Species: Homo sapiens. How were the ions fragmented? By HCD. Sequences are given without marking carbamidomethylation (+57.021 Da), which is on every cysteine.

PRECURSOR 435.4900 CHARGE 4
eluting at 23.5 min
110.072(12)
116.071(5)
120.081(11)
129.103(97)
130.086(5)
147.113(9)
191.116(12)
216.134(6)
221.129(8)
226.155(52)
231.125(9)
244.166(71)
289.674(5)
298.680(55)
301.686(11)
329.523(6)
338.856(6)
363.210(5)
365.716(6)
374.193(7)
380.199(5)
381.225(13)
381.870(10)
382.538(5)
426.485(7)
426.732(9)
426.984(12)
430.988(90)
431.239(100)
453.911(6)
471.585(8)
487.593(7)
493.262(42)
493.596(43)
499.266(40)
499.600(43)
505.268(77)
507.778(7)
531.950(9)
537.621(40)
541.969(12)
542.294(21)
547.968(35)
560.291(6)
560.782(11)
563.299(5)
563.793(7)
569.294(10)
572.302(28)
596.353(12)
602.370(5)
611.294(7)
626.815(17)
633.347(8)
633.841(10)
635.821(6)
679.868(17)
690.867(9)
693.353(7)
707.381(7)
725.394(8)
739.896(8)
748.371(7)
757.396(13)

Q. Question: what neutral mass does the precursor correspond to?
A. 1737.931 Da, where the mass equals 4 times (m/z − 1.00728).

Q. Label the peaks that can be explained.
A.
H immonium 110.072
F immonium 120.081
y1-H2O 129.103
y1-NH3 130.086
y1 147.113
y3^2+ 191.116
int. SK 216.134
b2 226.155
y2 244.166
y5-H2O^2+ 289.674
y5^2+ 298.680
b5^2+ 301.686
b8^3+ 338.856
b6^2+ 365.716
y3 381.225
b9^3+ 381.870
p-H2O^4+ 430.988
p-NH3^4+ 431.239
y11^3+ 471.585
b12^3+ 499.266
b12^3+ iso1 499.600
y8^2+ 505.268
b8^2+ 507.778
y13^3+ 547.968
y9-H2O^2+ 560.291
y9-NH3^2+ 560.782
b9-H2O^2+ 563.299
b9-NH3^2+ 563.793
y9^2+ 569.294
b9^2+ 572.302
y5 596.353
b5 602.370
y10^2+ 633.347
b11^2+ 679.868
y6-H2O 707.381
y6 725.394
y12^2+ 757.396

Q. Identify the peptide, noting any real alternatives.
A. PKTFKQHFESKHPK (99%)

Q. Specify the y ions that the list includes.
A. y1, y2, y3, y5, y6, y8, y9, y10, y11, y12 and y13.

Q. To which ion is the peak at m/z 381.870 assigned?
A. That peak, m/z 381.870, is b9^3+: the first 9 residues (PKTFKQHFE), charge 3+.

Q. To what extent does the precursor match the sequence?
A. Taking 435.4901 as the calculated m/z, the error equals -0.3 ppm.